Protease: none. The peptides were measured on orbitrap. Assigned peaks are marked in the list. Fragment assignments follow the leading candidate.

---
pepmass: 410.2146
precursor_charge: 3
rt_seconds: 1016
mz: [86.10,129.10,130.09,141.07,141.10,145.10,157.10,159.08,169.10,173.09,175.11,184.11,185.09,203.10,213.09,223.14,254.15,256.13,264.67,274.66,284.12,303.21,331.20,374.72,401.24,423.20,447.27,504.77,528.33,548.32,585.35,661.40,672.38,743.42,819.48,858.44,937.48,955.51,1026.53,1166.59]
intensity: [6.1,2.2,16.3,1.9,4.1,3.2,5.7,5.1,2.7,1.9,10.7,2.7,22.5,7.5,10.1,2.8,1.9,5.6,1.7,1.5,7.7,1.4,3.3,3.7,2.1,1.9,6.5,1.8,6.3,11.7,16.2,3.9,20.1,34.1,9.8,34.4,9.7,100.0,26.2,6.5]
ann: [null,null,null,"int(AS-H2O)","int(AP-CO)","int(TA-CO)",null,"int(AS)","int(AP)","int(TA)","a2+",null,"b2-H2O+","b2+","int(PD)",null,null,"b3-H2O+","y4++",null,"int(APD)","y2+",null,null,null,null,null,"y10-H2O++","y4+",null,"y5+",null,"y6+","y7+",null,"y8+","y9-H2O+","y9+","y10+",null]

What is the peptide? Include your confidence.
#1 TTAPDASGPQKR (almost certain)